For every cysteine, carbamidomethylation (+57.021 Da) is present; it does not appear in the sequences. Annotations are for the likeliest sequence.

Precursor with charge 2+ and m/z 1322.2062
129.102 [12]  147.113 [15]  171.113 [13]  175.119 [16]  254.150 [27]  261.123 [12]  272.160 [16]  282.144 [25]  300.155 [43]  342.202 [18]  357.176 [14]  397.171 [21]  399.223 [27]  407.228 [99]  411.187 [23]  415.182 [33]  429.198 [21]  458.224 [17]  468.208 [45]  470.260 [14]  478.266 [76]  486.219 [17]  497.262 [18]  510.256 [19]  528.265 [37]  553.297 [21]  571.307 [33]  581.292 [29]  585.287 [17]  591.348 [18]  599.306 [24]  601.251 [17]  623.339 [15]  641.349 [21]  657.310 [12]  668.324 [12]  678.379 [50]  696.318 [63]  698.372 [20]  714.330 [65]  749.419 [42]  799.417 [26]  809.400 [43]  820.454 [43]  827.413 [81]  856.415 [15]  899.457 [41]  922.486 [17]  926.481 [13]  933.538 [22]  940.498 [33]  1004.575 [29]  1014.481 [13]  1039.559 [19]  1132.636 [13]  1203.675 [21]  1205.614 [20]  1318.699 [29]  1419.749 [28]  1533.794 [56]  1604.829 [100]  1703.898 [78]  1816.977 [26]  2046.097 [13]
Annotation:
m/z 129.102: y1-H2O
m/z 147.113: y1
m/z 171.113: internal GI
m/z 261.123: internal PY
m/z 272.160: a3
m/z 282.144: b3-H2O
m/z 300.155: b3
m/z 342.202: internal IDL
m/z 357.176: internal GIEG
m/z 399.223: internal GIDL
m/z 407.228: y3
m/z 411.187: b4-H2O
m/z 415.182: internal EGID
m/z 429.198: b4
m/z 458.224: a5
m/z 468.208: b5-H2O
m/z 478.266: y4
m/z 486.219: b5
m/z 571.307: a6
m/z 581.292: b6-H2O
m/z 591.348: y5
m/z 599.306: b6
m/z 678.379: y6
m/z 696.318: b7-H2O
m/z 714.330: b7
m/z 749.419: y7
m/z 799.417: a8
m/z 809.400: b8-H2O
m/z 820.454: y8
m/z 827.413: b8
m/z 922.486: b9-H2O
m/z 933.538: y9
m/z 940.498: b9
m/z 1004.575: y10
m/z 1039.559: b10
m/z 1132.636: y11
m/z 1203.675: y12
m/z 1318.699: y13
m/z 1419.749: y14
m/z 1533.794: y15
m/z 1604.829: y16
m/z 1703.898: y17
m/z 1816.977: y18
Rank 1: EGIEGIDLIVANTDAQALAASIAPYK
Confidence: 0.90
Alternatives: nothing close
Modifications: none
Chemical formula: C117H191N29O40
Precursor error: +6.6 ppm
Intensity explained: 79%
Bonds covered: 22 of 25
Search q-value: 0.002
Order not shown by the fragments: E1-I3, P24-Y25

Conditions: Protease: trypsin.